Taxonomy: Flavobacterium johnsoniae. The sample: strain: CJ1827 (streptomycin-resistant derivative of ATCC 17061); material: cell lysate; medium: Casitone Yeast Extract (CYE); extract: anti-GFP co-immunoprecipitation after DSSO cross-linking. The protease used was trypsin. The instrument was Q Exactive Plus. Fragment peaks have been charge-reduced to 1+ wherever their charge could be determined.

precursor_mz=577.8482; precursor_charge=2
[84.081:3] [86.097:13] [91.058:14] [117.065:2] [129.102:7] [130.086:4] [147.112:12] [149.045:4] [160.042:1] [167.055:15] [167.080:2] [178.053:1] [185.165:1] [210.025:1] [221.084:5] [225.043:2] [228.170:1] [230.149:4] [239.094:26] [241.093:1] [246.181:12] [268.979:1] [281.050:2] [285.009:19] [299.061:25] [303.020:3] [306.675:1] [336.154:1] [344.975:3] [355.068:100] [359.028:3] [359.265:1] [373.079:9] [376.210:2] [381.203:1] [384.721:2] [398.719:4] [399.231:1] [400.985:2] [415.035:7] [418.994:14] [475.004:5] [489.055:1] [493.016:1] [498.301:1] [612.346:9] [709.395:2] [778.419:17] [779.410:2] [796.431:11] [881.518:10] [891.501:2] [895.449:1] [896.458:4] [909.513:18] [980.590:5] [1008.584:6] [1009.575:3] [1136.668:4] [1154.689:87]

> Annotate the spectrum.
147.112 -> y1 +K, 246.181 -> y2 +V, 359.265 -> y3 +I, 399.231 -> b3 +RIE, 498.301 -> b4 +V, 612.346 -> b5 +N, 306.675 -> b5++, 709.395 -> b6 +P, 796.431 -> b7 +S, 398.719 -> b7++, 909.513 -> b8 +I, 1008.584 -> b9 +V, 129.102 -> y1-H2O, 130.086 -> y1-NH3, 228.170 -> y2-H2O, 778.419 -> b7-H2O, 779.410 -> b7-NH3, 891.501 -> b8-H2O, 881.518 -> a8, 980.590 -> a9, 1154.689 -> p, 84.081 -> imm(K-NH3), 86.097 -> imm(L/I)

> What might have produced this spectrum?
RIEVNPSIVK
Reliability: secure, 99%
Other possibilities: none

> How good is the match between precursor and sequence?
The m/z calculates to 577.8482, so the error is -0.1 ppm.

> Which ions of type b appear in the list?
b3, b4, b5, b6, b7, b8 and b9.

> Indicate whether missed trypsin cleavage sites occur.
Missed cleavage count: 1; located after R1.

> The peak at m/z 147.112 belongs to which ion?
The peak at m/z 147.112 comes from y1, that is, the last residue (K), charge 1+.